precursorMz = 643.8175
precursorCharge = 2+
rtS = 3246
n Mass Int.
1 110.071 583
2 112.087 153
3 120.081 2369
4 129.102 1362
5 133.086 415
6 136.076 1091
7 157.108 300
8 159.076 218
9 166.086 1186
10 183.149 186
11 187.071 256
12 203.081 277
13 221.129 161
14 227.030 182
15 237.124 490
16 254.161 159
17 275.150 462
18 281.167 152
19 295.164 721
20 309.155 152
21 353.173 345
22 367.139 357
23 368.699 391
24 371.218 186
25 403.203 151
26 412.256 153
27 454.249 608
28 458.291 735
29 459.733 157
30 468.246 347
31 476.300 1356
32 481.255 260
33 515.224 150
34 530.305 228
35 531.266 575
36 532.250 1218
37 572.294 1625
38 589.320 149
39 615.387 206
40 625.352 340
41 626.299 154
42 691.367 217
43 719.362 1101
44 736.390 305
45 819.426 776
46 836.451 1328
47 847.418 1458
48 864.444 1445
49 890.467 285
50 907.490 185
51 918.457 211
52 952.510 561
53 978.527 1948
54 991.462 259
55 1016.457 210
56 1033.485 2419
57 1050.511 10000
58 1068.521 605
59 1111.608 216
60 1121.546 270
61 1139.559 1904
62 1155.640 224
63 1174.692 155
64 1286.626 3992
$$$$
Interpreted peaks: b8 = 1050.511, prec = 1286.626, b8-NH3 = 1033.485, imm(F) = 120.081, b4-NH3 = 572.294, b6-NH3 = 847.418, b6 = 864.444, a6 = 836.451, y1 = 166.086, b5-NH3 = 719.362, y2 = 237.124, b5++ = 368.699, b7++ = 468.246, b5 = 736.390, b9 = 1121.546, int. AD = 187.071, int. AD-CO = 159.076, b7-NH3 = 918.457, b7-NH3++ = 459.733, imm(R-NH3) = 112.087, b4 = 589.320
Putative peptide: RRFEFQADAF
Assignment confidence: high, 99%
Elemental formula: C59H83N17O16; Monoisotopic mass: 1285.6204 Da; Mass error: +0.1 ppm; Explained intensity: 59%; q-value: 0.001; Protein: CAAX prenyl protease 1 homolog (ZMPSTE24, O75844); Species: Homo sapiens

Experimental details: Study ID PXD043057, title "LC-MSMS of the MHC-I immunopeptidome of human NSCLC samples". Biological source: Homo sapiens. Experimental condition: material: lung tumor tissue; clinical group: non-small cell lung carcinoma; extract: MHC class I immunoprecipitation (W6/32), eluted peptides. These are peptides measured without any protease digest. Instrument | orbitrap.